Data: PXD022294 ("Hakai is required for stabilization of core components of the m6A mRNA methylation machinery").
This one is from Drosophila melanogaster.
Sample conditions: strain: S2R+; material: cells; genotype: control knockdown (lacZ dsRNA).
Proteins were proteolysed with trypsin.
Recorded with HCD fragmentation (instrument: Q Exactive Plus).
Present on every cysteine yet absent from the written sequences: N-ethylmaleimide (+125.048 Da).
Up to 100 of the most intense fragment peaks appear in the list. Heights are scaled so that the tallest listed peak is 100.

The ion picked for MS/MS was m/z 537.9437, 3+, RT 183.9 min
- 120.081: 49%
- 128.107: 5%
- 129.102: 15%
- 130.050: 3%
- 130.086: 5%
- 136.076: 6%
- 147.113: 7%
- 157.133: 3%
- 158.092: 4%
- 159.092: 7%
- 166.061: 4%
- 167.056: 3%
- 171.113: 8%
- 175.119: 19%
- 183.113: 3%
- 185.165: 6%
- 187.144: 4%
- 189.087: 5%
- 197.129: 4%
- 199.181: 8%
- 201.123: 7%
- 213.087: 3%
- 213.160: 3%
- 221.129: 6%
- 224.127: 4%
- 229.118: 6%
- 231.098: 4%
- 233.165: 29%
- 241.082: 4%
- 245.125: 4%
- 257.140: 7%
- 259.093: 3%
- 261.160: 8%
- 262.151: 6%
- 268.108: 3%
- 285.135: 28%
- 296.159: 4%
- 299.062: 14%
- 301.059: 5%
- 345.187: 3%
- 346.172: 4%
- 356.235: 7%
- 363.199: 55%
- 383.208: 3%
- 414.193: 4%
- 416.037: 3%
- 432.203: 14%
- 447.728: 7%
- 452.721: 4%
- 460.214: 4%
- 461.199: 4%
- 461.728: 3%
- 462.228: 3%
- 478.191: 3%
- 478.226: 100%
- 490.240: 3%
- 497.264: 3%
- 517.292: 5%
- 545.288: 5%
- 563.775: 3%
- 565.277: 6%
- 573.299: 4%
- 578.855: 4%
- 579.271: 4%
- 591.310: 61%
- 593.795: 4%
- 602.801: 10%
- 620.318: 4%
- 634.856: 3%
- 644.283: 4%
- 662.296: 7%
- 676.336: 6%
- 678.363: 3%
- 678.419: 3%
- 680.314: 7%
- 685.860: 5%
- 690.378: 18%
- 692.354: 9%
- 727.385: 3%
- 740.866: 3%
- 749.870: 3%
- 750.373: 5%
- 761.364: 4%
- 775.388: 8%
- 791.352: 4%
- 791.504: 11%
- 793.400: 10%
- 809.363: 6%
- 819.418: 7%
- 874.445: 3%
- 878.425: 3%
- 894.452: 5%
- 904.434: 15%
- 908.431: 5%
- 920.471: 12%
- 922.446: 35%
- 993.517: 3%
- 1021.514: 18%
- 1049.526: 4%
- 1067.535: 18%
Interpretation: LFFHFTEVLDTSR (prob. 99%)
Modifications: none
Calculated monoisotopic mass: 1610.8093 Da
Precursor mass error: -0.0 ppm
Matched intensity: 73%
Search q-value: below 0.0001
Measured neutral mass: 1610.809 Da
Residues the ladder does not order: none
Peak identities: 120.081 -> imm. F, 158.092 -> y1-17, 175.119 -> y1, 185.165 -> internal VL-28, 189.087 -> internal TS, 201.123 -> internal EV-28, 213.087 -> internal TE-18, 213.160 -> internal VL, 229.118 -> internal EV, 231.098 -> internal TE, 233.165 -> a2, 245.125 -> y2-17, 257.140 -> internal FH-28, 261.160 -> b2, 262.151 -> y2, 285.135 -> internal FH, 296.159 -> y5(2+), 345.187 -> y3-18, 346.172 -> y3-17, 363.199 -> y3, 432.203 -> internal FFH, 452.721 -> b7-18(2+), 460.214 -> y4-18, 461.199 -> y4-17, 461.728 -> b7(2+), 462.228 -> b7(2+) M+1, 478.226 -> y4, 517.292 -> a4, 545.288 -> b4, 573.299 -> y5-18, 579.271 -> internal FFHF, 591.310 -> y5, 593.795 -> y10-18(2+), 602.801 -> y10(2+), 676.336 -> y11(2+), 690.378 -> y6, 692.354 -> b5, 740.866 -> y12-18(2+), 749.870 -> y12(2+), 750.373 -> y12(2+) M+1, 775.388 -> b6-18, 793.400 -> b6, 819.418 -> y7, 894.452 -> a7, 904.434 -> b7-18, 920.471 -> y8, 922.446 -> b7, 993.517 -> a8, 1021.514 -> b8, 1049.526 -> y9-18, 1067.535 -> y9